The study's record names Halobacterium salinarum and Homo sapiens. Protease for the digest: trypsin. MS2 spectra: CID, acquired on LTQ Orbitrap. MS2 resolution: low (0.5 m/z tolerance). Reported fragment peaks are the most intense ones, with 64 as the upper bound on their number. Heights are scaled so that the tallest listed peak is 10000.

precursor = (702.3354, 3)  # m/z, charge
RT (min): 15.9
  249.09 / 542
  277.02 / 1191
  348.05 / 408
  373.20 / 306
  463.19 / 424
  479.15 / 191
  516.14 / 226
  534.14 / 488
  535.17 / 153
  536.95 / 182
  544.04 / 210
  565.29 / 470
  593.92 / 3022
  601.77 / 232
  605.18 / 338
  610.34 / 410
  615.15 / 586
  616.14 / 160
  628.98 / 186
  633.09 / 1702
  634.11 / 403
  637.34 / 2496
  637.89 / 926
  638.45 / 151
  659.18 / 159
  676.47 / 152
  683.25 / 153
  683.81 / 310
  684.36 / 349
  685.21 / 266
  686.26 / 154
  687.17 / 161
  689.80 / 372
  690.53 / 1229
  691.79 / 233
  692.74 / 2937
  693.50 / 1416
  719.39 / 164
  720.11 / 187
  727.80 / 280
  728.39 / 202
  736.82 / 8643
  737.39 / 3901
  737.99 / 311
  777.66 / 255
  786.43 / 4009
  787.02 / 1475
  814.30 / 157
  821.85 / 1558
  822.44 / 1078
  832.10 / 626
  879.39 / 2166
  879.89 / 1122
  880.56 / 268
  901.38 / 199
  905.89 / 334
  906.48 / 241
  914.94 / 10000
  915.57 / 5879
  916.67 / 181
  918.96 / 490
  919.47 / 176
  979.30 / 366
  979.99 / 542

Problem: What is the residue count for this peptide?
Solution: Residue count: 21.

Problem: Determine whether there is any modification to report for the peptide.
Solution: None.

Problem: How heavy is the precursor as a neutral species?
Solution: 2103.984 Da, i.e. (m/z − 1.00728) × 3.

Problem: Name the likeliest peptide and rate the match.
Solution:
- FEADAVAQSGGDNEVGGKPTR (prob. 99%)

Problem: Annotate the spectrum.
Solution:
  914.94 y19^2
  736.82 y15^2
  915.57 b19^2
  786.43 y16^2
  593.92 y12^2
  692.74 y14-NH3^2 or y14-H2O^2
  637.34 y13^2
  879.39 y18^2
  633.09 b6
  821.85 y17^2
  277.02 b2
  832.10 b8
  249.09 a2
  534.14 b5
  565.29 y11^2
  463.19 b4
  348.05 b3
  634.11 b6 13C
  979.30 y20^2
  373.20 y3
  535.17 b5 13C

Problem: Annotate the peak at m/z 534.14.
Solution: The annotation at m/z 534.14 is b5, which stands for the first 5 residues (FEADA), charge 1+.

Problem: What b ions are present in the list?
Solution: b2, b3, b4, b5, b6, b8 and b19.

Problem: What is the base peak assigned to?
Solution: That's y19^2 at m/z 914.94, in other words the last 19 residues (ADAVAQSGGDNEVGGKPTR), charge 2+.